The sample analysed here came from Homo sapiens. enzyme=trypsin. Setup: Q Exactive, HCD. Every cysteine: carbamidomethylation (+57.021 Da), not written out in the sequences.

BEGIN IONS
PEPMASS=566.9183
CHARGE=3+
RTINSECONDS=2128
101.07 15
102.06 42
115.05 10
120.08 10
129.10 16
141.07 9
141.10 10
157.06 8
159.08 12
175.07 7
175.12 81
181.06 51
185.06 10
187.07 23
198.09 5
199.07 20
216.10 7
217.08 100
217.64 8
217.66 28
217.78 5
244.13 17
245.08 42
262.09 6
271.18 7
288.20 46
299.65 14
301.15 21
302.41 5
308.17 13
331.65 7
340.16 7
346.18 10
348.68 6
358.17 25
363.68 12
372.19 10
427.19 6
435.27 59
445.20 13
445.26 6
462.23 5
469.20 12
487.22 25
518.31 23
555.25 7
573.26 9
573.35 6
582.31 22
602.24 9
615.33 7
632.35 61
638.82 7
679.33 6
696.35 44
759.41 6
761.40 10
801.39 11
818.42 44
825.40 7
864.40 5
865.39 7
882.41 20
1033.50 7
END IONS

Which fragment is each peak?
y1 +R: 175.12
y2 +L: 288.20
y3 +F: 435.27
y4 +M(+15.99): 582.31
y5 +N: 696.35
y5++: 348.68
y6 +E: 825.40
y7 +G: 882.41
b2 +DE: 245.08
b3 +K(+114.04): 487.22
b4 +D: 602.24
y2-NH3: 271.18
y4-CH4SO: 518.31
y5-CH4SO: 632.35
y5-NH3: 679.33
y5-NH3++: 340.16
y6-CH4SO: 761.40
y7-CH4SO: 818.42
y7-H2O: 864.40
y7-NH3: 865.39
y9-CH4SO: 1033.50
b3-H2O: 469.20
a2: 217.08
internal GE-CO: 159.08
internal GE: 187.07
internal SQ-H2O: 198.09
internal SQ: 216.10
internal NM(+15.99): 262.09
internal K(+114.04)D: 358.17
internal K(+114.04)DS-H2O: 427.19
internal K(+114.04)DS: 445.20
internal K(+114.04)DSQ: 573.26
immonium Q: 101.07
immonium E: 102.06
immonium F: 120.08

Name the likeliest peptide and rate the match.
DEK(+114.04)DSQGENM(+15.99)FLR (near certain, 99%)

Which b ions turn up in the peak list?
b2, b3 and b4.

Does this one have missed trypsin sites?
None were missed.

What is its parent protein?
Nuclear pore complex protein Nup93 (NUP93, Q8N1F7), residues 556 to 568.